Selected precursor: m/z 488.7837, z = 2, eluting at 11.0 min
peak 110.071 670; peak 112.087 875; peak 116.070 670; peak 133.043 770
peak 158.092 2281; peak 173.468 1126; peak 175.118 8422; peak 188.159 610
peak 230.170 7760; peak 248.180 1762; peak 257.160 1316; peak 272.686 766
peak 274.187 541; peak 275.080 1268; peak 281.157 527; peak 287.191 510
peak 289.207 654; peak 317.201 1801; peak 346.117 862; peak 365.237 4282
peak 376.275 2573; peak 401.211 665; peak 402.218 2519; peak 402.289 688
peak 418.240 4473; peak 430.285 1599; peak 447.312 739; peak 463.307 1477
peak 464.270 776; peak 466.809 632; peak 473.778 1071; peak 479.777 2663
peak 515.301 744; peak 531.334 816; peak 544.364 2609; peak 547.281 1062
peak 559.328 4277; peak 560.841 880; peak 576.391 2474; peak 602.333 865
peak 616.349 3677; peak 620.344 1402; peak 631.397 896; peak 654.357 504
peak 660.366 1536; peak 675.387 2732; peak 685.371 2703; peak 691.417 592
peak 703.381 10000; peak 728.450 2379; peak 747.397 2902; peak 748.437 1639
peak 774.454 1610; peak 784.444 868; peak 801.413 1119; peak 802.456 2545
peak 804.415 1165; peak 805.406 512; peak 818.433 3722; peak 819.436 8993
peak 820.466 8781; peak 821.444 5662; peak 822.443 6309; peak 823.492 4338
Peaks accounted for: 112.087: R-NH3 immonium, 158.092: y1-NH3, 175.118: y1, 230.170: whole tag, 257.160: y2-NH3, 274.187: y2, 289.207: a1, 317.201: b1, 401.211: y4-NH3, 402.289: a2, 418.240: y4, 430.285: b2, 479.777: precursor-H2O++, 531.334: a3, 547.281: y5, 559.328: b3, 616.349: b4, 660.366: y6, 675.387: a5, 685.371: b5-H2O, 703.381: b5, 774.454: a6, 784.444: b6-H2O, 802.456: b6
Leading candidate: [TMT6plex]-SLEGSVR, 99%
Modifications: a TMT 6/10/11-plex tag on the N-terminus
Calculated monoisotopic mass: 975.5552 Da
Mass error: -2.4 ppm
Intensity explained: 44%
Cleavages seen: 6 of 6
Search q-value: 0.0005
Organism: Chaetomium thermophilum
Measured neutral mass: 975.553 Da

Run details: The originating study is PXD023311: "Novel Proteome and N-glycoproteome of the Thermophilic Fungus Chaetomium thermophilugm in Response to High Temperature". The sample derives from Thermochaetoides thermophila. Sample conditions: strain: CGMCC 3.17990; material: mycelium; medium: CCM medium; time: 3 days growth; temperature: 30, 50 and 55 °C mixed in one TMT set; fraction: 16. Cleaved with trypsin. Spectra from Q Exactive Plus, fragmentation method HCD.